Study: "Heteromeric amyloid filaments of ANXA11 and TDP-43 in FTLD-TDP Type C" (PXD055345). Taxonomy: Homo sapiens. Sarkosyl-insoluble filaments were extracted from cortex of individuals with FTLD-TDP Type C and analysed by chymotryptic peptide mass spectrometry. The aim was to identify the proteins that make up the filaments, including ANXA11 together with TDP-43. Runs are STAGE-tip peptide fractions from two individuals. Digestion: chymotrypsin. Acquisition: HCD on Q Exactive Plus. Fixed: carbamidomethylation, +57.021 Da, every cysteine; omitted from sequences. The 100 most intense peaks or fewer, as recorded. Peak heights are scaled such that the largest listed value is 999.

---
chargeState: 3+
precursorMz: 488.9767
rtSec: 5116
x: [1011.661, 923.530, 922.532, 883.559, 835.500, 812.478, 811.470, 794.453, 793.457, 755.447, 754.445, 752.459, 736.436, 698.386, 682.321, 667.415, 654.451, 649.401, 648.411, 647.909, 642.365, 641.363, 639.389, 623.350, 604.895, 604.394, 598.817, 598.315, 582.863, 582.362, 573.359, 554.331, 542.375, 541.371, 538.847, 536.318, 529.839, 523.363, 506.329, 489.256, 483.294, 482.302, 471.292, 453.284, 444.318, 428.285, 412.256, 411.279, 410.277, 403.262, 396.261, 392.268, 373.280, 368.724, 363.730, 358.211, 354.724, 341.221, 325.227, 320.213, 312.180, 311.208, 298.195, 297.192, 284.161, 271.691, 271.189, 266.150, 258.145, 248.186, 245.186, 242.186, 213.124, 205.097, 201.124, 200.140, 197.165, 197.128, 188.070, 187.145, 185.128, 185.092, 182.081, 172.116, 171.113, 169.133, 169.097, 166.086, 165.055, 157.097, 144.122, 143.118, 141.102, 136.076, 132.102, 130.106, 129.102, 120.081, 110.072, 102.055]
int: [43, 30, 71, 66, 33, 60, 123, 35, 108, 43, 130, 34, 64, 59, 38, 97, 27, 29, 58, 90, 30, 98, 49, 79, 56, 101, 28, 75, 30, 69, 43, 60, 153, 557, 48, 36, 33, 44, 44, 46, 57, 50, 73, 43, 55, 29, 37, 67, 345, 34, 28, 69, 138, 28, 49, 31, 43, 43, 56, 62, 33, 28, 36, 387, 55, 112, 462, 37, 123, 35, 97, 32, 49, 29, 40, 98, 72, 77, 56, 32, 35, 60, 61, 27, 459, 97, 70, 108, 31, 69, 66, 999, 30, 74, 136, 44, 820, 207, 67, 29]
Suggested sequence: GLSPVKAGTLPAKLL - 0.99
Chemical formula: C68H121N17O18 | Calculated monoisotopic mass: 1463.9076 Da | Mass error: +0.5 ppm | Explained intensity: 64% | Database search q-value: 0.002 | Taxon: Homo sapiens | Observed mass: 1463.908 Da | Specificity: one end was not made by the enzyme | Order taken from the database: G1-L2, P4-V5, A7-T9
Ion assignments: y1 at 132.10; y2 at 245.19; y3 at 373.28; y3 2+ at 187.15; y4 at 444.32; y5 at 541.37; y5 2+ at 271.19; y6 at 654.45; y9 at 883.56; y10 at 1011.66; y10 2+ at 506.33; y12 2+ at 604.39; y12 3+ at 403.26; y13 2+ at 647.91; b2 at 171.11; b3 at 258.15; b6 at 582.36; b9 at 811.47; b14 2+ at 667.42; y13-NH3 2+ at 639.39; b9-H2O at 793.46; a2 at 143.12; internal-PA-CO at 141.10; internal-SP-CO at 157.10; internal-PA at 169.10; internal-PV-CO at 169.13; internal-SP at 185.09; internal-PV at 197.13; internal-KA at 200.14; internal-LS at 201.12; internal-KL at 242.19; internal-SPV-H2O at 266.15; internal-SPV at 284.16; internal-PAK at 297.19; internal-KAGT at 358.21; internal-PVKA at 396.26; internal-LPAK at 410.28; internal-SPVK at 412.26; internal-PVKAG at 453.28; internal-PVKAGT at 554.33; a2 isotope at 144.12; b2 isotope at 172.12; y5 2+ isotope at 271.69; internal-PAK isotope at 298.20; internal-LPAK isotope at 411.28; y5 isotope at 542.38; y12 2+ isotope at 604.90; y13 2+ isotope at 648.41; b9 isotope at 812.48